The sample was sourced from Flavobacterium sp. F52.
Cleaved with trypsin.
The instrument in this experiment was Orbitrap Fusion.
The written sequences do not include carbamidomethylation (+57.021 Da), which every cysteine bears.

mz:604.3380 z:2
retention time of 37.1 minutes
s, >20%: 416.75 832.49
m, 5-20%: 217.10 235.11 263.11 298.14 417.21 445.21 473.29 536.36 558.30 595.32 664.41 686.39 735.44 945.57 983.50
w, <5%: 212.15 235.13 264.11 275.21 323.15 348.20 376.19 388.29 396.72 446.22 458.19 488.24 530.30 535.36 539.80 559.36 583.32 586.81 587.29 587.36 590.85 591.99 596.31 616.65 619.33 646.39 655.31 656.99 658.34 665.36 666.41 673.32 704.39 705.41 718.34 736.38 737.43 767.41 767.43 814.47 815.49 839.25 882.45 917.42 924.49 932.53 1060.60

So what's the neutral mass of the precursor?
Result 1206.661 Da; calc: (m/z − 1.00728) × 2.

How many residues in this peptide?
The peptide is 10 residues long.

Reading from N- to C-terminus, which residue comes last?
Residue: lysine (K).

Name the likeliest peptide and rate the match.
1. FDLPAEFLKK [99%]

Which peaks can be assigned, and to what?
y7 832.49
y7^2+ 416.75
b2 263.11
y6 735.44
y8 945.57
y8^2+ 473.29
internal PAEFLK 686.39
internal PAEF 445.21
precursor-H2O^2+ 595.32
y5 664.41
internal PAE 298.14
a2 235.11
y4 535.36
b3 376.19
y3 388.29
y5-H2O 646.39
b6 673.32
a3 348.20
y2 275.21
y9 1060.60
y7-H2O 814.47
b6-H2O 655.31

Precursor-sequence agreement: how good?
Error -2.8 ppm vs. calculated m/z 604.3397.